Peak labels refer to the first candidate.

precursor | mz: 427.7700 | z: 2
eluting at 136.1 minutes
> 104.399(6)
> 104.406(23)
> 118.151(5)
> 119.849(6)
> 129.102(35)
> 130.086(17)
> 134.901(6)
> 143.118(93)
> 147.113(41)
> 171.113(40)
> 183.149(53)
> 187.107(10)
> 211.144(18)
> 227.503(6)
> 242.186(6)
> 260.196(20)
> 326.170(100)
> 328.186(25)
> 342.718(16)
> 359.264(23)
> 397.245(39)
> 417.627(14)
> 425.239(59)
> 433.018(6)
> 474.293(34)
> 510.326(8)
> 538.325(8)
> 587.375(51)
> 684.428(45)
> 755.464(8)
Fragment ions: y1 +K (147.11), y2 +L (260.20), y3 +V (359.26), y4 +D (474.29), y5 +L (587.38), y6 +P (684.43), y6^2+ (342.72), y7 +A (755.46), b2 +VA (171.11), y1-18 (129.10), y1-17 (130.09), y2-18 (242.19), a2 (143.12), int(PL-28) (183.15), int(PL) (211.14), int(PLD) (326.17), int(LDV) (328.19), int(PLDV) (425.24), int(PLDVL) (538.33)
Candidates:
1. VAPLDVLK (confidence 0.99)
Molecular formula: C40H71N9O11
Monoisotopic mass: 853.5273 Da
Precursor error: -2.2 ppm
Matched intensity: 84%
Cleavages seen: 7 of 7
Organism: Bordetella bronchiseptica
Observed mass: 853.525 Da
Order taken from the database: none

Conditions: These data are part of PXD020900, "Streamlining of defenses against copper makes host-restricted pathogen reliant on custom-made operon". The sample was sourced from Bordetella bronchiseptica. Sample details: material: cells; medium: Stainer-Scholte medium. The protein sample was treated with trypsin for digestion. Acquisition was done on Q Exactive.